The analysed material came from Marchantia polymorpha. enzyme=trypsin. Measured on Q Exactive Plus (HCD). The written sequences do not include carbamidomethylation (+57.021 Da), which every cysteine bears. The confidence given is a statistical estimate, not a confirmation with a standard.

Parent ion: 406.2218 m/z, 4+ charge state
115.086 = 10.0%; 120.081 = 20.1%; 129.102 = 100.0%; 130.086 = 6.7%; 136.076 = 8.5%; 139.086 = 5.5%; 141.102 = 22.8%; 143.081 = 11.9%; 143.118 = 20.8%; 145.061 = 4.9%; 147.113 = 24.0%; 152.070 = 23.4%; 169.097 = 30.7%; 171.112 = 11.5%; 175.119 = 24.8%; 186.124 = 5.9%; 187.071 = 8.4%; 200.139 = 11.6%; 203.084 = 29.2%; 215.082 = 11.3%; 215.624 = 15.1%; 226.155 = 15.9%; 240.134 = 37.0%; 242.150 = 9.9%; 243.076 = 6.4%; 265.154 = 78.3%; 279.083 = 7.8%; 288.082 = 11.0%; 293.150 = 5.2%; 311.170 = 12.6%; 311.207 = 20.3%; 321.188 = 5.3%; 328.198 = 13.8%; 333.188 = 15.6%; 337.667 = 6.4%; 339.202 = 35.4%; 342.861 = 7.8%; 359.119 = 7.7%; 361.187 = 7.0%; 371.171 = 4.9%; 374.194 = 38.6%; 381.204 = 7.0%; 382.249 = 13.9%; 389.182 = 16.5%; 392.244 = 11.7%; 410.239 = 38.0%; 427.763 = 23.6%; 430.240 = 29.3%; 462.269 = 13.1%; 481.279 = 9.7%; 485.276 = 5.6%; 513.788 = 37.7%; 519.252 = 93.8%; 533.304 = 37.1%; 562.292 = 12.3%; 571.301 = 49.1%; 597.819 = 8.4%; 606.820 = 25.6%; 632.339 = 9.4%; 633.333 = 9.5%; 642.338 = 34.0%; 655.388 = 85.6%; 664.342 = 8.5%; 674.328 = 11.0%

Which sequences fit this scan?
PAAVAADGDAKPKPSAR
Posterior probability: 99%
Could also be: nothing close

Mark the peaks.
655.39 [y6+] | 571.30 [y11++] | 410.24 [b5+] | 513.79 [y10++] | 240.13 [b3+] | 339.20 [b4+] | 642.34 [y13++] | 169.10 [b2+] | 430.24 [y4+] | 606.82 [y12++] | 175.12 [y1+] | 427.76 [y8++] | 141.10 [a2+] | 143.12 [internal AV-CO] | 311.21 [a4+] | 226.16 [internal KP] | 333.19 [y3+] | 215.62 [y4++] | 328.20 [y6++] | 562.29 [y11-H2O++] | 143.08 [internal AA] | 392.24 [y7++] | 200.14 [internal AK] | 171.11 [internal AV] | 288.08 [internal DGD] | 115.09 [internal AA-CO] | 242.15 [internal AAV] | 481.28 [b6+] | 633.33 [y13-H2O++] | 597.82 [y12-H2O++] | 187.07 [internal AD] | 342.86 [y10+++] | 359.12 [internal ADGD] | 381.20 [y11+++] | 485.28 [y9++] | 321.19 [b4-H2O+]

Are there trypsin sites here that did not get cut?
No.

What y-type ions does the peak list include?
y1, y3, y4, y6, y7, y8, y9, y10, y11, y12 and y13.